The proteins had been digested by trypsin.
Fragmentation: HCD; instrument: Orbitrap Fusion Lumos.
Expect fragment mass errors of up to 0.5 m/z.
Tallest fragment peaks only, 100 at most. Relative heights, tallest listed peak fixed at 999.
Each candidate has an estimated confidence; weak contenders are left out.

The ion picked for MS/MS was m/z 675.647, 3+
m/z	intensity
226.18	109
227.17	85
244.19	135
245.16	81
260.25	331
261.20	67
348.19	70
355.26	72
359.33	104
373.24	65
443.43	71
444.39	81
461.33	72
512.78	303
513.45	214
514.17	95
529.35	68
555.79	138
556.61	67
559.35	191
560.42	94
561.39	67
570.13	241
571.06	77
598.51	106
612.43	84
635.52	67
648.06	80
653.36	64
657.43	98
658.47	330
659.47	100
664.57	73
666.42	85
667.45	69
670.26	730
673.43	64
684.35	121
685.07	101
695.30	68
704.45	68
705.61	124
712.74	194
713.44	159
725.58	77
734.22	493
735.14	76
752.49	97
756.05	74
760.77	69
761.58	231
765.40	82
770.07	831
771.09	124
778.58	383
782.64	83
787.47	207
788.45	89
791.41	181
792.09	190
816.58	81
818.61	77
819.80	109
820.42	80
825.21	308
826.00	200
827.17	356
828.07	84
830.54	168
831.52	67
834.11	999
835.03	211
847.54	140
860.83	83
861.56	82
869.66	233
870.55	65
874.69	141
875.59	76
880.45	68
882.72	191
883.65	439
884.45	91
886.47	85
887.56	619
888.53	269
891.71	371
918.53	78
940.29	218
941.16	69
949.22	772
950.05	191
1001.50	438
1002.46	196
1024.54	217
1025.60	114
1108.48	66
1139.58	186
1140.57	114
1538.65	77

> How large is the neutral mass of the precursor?
2023.919 Da, from (m/z − 1.00728) × 3.

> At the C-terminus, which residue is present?
Lysine (K).

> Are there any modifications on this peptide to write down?
Modifications to report: none.

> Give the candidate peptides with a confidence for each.
KDEADGGNVDHGGDGNQVIK, probability 0.99

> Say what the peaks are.
226.18 is b2-H2O; 244.19 is b2; 260.25 is y2; 355.26 is b3-H2O; 359.33 is y3; 373.24 is b3; 512.78 is y10++; 559.35 is b5; 560.42 is b5 13C; 570.13 is b11++ or y11++; 598.51 is b12++; 658.47 is y6; 659.47 is y6 13C; 673.43 is b7; 684.35 is b14++; 705.61 is y14++; 712.74 is b15++; 734.22 is y15++; 770.07 is b16++; 787.47 is b8; 788.45 is b8 13C; 791.41 is y16++; 827.17 is y17++; 830.54 is y8; 831.52 is y8 13C; 834.11 is b17++; 874.69 is b18-H2O++; 883.65 is b18++; 886.47 is b9; 887.56 is y9; 888.53 is y9 13C; 891.71 is y18++; 949.22 is y19++; 1001.50 is b10; 1002.46 is b10 13C; 1024.54 is y10; 1025.60 is y10 13C; 1139.58 is y11; 1140.57 is y11 13C; 1538.65 is b16

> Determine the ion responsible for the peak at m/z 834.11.
It is b17++ at m/z 834.11: the first 17 residues (KDEADGGNVDHGGDGNQ), charge 2+.

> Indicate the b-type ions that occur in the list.
b2, b3, b5, b7, b8, b9, b10, b12, b14, b15, b16, b17 and b18.